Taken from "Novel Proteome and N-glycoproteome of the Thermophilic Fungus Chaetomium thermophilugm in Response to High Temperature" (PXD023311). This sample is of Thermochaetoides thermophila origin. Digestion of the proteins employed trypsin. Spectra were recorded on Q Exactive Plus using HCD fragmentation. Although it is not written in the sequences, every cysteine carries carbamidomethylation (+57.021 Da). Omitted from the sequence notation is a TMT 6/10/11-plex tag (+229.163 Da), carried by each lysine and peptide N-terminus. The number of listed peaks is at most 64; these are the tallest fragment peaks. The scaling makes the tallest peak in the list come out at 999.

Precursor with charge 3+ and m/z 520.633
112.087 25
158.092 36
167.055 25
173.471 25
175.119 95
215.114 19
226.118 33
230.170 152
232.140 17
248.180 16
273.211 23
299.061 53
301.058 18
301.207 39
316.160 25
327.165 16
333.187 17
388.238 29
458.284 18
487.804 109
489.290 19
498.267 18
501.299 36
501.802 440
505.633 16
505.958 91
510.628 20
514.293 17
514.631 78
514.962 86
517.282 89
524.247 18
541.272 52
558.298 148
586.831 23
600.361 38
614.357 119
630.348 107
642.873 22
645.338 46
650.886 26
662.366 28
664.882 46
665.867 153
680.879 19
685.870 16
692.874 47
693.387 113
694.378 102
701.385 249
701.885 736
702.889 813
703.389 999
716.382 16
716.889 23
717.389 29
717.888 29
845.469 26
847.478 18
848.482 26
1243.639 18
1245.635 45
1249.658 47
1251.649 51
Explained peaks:
  112.087 immonium R-NH3
  158.092 y1-NH3
  175.119 y1
  215.114 y2-NH3
  230.170 whole tag
  232.140 y2
  273.211 a1
  301.207 b1
  316.160 y3-NH3
  327.165 int PQT
  333.187 y3
  388.238 b2
  458.284 y6 2+
  489.290 a3
  501.802 b5 2+
  514.631 p-H2O 3+
  514.962 p-NH3 3+
  517.282 b3
  541.272 y5-NH3
  558.298 y5
  586.831 y8 2+
  614.357 b7 2+
  630.348 y9 2+
  645.338 b4
  664.882 b8 2+
  693.387 b9 2+
Top candidate: ASEQKPQTGR 99%
Monoisotopic mass: 1558.8833 Da | Intensity explained: 32% | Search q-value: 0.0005 | From protein: Uncharacterized protein (CTHT_0032500, G0S574) | Location: 57-66 | Taxon: Chaetomium thermophilum | Precursor neutral mass: 1558.877 Da